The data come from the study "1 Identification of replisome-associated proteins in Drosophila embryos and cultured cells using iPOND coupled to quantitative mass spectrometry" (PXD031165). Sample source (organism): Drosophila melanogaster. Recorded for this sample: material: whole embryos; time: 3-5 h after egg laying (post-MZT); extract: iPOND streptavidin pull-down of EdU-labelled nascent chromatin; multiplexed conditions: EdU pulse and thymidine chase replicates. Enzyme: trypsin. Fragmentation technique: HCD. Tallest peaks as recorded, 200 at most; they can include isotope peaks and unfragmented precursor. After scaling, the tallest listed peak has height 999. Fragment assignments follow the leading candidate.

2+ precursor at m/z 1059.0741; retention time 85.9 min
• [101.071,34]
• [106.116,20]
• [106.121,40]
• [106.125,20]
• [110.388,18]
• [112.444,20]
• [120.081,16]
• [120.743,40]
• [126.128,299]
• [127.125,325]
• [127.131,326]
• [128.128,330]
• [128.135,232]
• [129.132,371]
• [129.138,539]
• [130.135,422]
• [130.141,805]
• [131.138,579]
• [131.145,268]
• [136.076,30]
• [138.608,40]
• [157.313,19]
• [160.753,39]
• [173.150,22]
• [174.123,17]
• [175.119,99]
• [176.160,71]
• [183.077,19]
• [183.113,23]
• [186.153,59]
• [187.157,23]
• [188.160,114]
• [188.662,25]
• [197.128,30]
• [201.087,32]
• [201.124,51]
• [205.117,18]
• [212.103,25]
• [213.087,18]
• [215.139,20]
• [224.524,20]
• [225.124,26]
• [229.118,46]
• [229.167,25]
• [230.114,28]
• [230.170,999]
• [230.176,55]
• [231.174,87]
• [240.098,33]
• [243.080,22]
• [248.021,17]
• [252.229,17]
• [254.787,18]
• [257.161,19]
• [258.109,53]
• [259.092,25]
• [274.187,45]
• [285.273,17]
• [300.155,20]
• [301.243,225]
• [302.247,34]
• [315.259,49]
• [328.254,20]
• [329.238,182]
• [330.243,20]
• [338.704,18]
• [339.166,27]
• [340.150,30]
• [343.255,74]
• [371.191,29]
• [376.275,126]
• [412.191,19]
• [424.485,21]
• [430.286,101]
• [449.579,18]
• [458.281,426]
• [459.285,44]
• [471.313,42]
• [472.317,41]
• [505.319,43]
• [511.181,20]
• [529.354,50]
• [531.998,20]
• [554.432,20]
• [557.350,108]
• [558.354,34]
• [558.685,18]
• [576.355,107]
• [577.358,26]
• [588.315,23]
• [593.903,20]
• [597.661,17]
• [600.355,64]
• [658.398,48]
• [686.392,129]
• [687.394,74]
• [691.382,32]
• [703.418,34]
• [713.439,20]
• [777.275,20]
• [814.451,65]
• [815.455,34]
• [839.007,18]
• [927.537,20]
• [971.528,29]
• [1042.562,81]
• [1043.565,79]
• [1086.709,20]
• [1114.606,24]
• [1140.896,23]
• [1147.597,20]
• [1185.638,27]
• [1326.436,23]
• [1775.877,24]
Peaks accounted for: y1 +K[TMT6plex] 376.28; y2 +E 505.32; y3 +A 576.36; y4 +D 691.38; b1 +[TMT6plex]-V 329.24; b2 +E 458.28; b3 +V 557.35; b4 +E 686.39; b5 +Q 814.45; b6 +L 927.54; b7 +D 1042.56; a1 301.24; a2 430.29; a3 529.35; a4 658.40; internal DAA 258.11; internal LDA 300.16; internal EQL 371.19; Imm-Q 101.07; tag ion 230.17; reporter 126.13; reporter 127.13; reporter 127.13; reporter 128.13; reporter 128.14; reporter 129.13; reporter 129.14; reporter 130.14; reporter 130.14; reporter 131.14; reporter 131.15; tag ion M+1 231.17; a1 M+1 302.25; b1 M+1 330.24; b2 M+1 459.29; b3 M+1 558.35; y3 M+1 577.36; b4 M+1 687.39; b5 M+1 815.46; b7 M+1 1043.57
Best candidate: [TMT6plex]-VEVEQLDAAIEDAEK[TMT6plex]
Confidence in the match: 99%
Chemical formula: C86[13C]8H155N19[15N]2O33
Mass error: +1.5 ppm
Explained intensity: 78%
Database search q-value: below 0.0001
Precursor neutral mass: 2116.134 Da